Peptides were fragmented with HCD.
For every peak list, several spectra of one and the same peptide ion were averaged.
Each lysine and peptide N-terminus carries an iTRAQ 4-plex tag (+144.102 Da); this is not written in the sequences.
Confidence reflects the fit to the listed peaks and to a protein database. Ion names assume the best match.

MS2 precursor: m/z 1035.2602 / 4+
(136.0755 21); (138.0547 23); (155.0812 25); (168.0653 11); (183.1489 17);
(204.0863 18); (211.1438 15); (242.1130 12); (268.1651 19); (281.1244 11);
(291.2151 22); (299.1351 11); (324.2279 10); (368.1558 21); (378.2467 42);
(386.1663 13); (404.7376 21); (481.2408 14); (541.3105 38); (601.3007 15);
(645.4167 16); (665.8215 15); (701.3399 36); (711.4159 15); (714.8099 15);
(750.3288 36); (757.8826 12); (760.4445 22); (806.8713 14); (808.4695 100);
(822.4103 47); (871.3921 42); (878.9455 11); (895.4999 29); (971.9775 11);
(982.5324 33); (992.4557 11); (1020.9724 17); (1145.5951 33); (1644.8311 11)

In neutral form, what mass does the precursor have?
Neutral mass = 4 × (m/z − 1.00728) = 4137.012 Da.

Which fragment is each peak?
136.0755 = immonium Y; 155.0812 = int(GP); 183.1489 = int(PL-CO); 211.1438 = int(PL); 242.1130 = int(PGS); 268.1651 = int(GPL); 291.2151 = y1; 299.1351 = int(PGSG); 324.2279 = int(PLI); 378.2467 = y2; 386.1663 = int(PGSGS); 404.7376 = y6++; 541.3105 = y3; 601.3007 = b8-H3PO4++; 645.4167 = b3; 665.8215 = b9-H3PO4++; 701.3399 = b10-H3PO4++; 711.4159 = y5; 714.8099 = b9++; 750.3288 = b10++; 757.8826 = b11-H3PO4++; 760.4445 = b4; 806.8713 = b11++; 808.4695 = y6; 871.3921 = b12++; 878.9455 = b13-H3PO4++; 895.4999 = y7; 971.9775 = b15-H3PO4++; 982.5324 = y8; 992.4557 = b14++; 1020.9724 = b15++; 1145.5951 = y9

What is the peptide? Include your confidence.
{"KLDDQS(ph)EDEALELEGPLIMPGSGSIYSSPGLYSK": "almost certain"}

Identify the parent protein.
Fermitin family homolog 2 (Fermt2, Q8CIB5), residues 154 to 187.